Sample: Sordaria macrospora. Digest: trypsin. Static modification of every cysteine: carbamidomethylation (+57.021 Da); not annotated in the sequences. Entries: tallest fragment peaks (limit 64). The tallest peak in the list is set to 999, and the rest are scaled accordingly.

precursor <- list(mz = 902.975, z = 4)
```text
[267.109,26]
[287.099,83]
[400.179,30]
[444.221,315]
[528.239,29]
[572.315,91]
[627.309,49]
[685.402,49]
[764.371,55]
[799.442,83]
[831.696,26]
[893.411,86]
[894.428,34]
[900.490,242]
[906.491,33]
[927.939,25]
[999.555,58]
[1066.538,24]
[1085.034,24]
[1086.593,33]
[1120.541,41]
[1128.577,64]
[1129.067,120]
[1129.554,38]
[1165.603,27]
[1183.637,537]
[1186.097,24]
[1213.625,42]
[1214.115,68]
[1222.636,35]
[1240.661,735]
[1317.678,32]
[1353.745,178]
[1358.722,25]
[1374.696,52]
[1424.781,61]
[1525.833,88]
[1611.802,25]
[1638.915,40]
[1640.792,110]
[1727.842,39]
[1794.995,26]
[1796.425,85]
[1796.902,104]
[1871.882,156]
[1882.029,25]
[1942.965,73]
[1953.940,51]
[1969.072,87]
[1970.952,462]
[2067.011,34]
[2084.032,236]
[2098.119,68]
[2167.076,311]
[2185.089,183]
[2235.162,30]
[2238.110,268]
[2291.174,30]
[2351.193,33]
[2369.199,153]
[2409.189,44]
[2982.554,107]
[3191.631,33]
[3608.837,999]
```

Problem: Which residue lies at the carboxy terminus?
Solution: R = arginine.

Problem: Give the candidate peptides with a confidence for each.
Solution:
1. NGDIQVHEPLTLGHESSGVITAIGPSVTNLKPGDR (firm, 99%)

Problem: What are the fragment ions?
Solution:
m/z 267.109: internal-HE
m/z 287.099: b3
m/z 400.179: b4
m/z 444.221: y4
m/z 528.239: b5
m/z 572.315: y5
m/z 627.309: b6
m/z 685.402: y6
m/z 764.371: b7
m/z 799.442: y7
m/z 893.411: b8
m/z 900.490: y8
m/z 927.939: b18-NH3++
m/z 999.555: y9
m/z 1086.593: y10
m/z 1128.577: b22++
m/z 1165.603: y34+++
m/z 1183.637: y11
m/z 1213.625: b24++
m/z 1222.636: y12-H2O
m/z 1240.661: y12
m/z 1317.678: b12
m/z 1353.745: y13
m/z 1358.722: y27++
m/z 1374.696: b13
m/z 1424.781: y14
m/z 1525.833: y15
m/z 1638.915: y16
m/z 1640.792: b15
m/z 1727.842: b16
m/z 1794.995: y18
m/z 1871.882: b18
m/z 1882.029: y19
m/z 1942.965: a19
m/z 1953.940: b19-NH3
m/z 1969.072: y20
m/z 1970.952: b19
m/z 2067.011: b20-NH3
m/z 2084.032: b20
m/z 2098.119: y21
m/z 2167.076: b21-H2O
m/z 2185.089: b21
m/z 2235.162: y22
m/z 2238.110: b22-H2O
m/z 2351.193: b23-H2O
m/z 2369.199: b23
m/z 2409.189: b24-NH3
m/z 2982.554: y29
m/z 3191.631: y31-H2O

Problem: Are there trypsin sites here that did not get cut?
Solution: No, none.

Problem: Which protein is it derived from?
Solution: Enoyl reductase (ER) domain-containing protein (SMACR_06812, A0A8S8ZI93), residues 53 to 87.

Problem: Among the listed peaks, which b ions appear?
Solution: b3, b4, b5, b6, b7, b8, b12, b13, b15, b16, b18, b19, b20, b21, b22, b23 and b24.

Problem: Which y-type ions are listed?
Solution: y4, y5, y6, y7, y8, y9, y10, y11, y12, y13, y14, y15, y16, y18, y19, y20, y21, y22, y27, y29 and y34.